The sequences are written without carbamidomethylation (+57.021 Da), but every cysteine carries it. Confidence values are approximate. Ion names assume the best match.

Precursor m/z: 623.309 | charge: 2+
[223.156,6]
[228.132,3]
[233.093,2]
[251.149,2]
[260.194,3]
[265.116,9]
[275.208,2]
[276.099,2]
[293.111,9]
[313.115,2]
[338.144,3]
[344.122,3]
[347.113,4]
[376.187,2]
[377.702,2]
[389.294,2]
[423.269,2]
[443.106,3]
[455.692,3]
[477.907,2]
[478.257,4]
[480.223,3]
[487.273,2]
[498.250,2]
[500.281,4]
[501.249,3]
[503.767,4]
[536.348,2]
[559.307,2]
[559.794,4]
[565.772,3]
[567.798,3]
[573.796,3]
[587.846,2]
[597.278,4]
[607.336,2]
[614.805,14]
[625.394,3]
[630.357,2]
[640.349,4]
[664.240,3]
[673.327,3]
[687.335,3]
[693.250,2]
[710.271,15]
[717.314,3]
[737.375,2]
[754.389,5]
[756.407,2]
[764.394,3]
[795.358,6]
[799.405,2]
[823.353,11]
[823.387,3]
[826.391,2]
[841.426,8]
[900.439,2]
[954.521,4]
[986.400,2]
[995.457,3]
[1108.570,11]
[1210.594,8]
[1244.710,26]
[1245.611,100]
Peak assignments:
ion	m/z
y2+	260.194
y4+	536.348
y8+	995.457
y9+	1108.570
b2+	251.149
b4+	480.223
b6+	710.271
b7+	823.353
b6-NH3+	693.250
a2+	223.156
a7+	795.358
p-NH3++	614.805
p+	1245.611
Putative peptide: HIDNDDLYLK
How sure: almost certain, 99%
Other contenders: -
Mods: none | Formula: C55H84N14O19 | Monoisotopic mass: 1244.6037 Da | Explained intensity: 49% | Cleavages seen: 6 of 9 | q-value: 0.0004 | Protein match: Cargo-transport protein YPP1 (YPP1, P46951) | Position in protein: 235-244 | Protein's organism: Saccharomyces cerevisiae | Precursor neutral mass: 1244.603 Da | Stretches of unproven order: D3-N4, L9-K10

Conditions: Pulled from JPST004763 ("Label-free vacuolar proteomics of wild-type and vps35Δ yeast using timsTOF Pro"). Sample source (organism): Saccharomyces cerevisiae. The protease here was trypsin. Recorded on timsTOF Pro.